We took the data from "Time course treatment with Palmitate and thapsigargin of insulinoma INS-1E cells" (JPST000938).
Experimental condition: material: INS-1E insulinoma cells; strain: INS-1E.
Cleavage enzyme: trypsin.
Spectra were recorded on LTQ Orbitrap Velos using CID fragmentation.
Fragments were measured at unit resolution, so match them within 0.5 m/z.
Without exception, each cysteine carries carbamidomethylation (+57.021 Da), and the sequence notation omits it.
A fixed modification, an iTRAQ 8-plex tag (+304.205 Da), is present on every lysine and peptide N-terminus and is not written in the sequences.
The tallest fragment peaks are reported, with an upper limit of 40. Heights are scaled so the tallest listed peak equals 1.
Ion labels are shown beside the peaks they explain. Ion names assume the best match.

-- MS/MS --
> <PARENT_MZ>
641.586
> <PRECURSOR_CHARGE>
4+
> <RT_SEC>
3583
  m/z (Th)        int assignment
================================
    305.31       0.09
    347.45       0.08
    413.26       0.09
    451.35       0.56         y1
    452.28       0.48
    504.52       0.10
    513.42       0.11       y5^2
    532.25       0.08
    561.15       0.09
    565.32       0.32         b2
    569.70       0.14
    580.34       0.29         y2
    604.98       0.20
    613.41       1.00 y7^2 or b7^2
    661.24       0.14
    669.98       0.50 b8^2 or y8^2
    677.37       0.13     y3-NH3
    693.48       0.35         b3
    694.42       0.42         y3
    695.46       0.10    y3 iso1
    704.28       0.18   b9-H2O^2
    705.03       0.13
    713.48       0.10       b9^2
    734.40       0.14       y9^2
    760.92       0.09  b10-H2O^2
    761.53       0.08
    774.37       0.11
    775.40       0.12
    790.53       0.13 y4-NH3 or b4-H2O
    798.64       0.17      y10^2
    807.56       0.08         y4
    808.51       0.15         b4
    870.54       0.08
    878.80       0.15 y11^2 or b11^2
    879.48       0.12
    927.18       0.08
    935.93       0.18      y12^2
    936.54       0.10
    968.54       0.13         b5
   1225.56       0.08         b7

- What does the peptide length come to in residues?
  Residue count: 15.

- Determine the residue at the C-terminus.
  It is lysine (K).

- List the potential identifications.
  #1 FLQDCQELSLW(diox)INEK - fairly high, 90%